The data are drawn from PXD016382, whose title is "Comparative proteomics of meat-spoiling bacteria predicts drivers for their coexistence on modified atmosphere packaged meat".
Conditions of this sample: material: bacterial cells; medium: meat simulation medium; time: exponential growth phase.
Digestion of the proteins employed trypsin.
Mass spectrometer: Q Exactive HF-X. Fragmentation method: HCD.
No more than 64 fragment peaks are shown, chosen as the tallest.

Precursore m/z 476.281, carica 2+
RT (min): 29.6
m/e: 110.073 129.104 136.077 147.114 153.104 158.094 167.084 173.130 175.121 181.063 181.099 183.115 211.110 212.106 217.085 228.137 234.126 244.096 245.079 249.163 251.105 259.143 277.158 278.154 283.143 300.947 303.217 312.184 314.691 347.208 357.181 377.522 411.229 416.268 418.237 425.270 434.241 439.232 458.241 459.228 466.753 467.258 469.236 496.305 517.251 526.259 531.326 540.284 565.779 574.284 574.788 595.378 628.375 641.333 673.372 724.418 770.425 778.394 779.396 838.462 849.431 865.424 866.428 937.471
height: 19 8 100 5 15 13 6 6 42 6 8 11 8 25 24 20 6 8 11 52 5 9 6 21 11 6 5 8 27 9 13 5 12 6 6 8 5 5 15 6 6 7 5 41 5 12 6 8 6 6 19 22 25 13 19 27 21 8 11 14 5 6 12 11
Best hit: LNEVAIHR (prob. 99%)
Mods: none
Calculated mass: 950.5298 Da
Matched intensity: 26%
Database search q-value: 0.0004
Source protein: Aldo/keto reductase (KIJ07_03315, A0ABS7V260)
Residues: 265-272
Taxon: Leuconostoc gelidum
Assigned peaks:
Imm-H	110.07
y1-NH3	158.09
y1	175.12
b2-NH3	211.11
b2	228.14
y2	312.18
b3	357.18
y3	425.27
y4	496.31
y5	595.38
y6	724.42
y7	838.46
Likely also present: LYPNASHTTTYR (3+), giving b2 277.16, y4 540.28, y5 641.33, y6 778.39, y7 865.42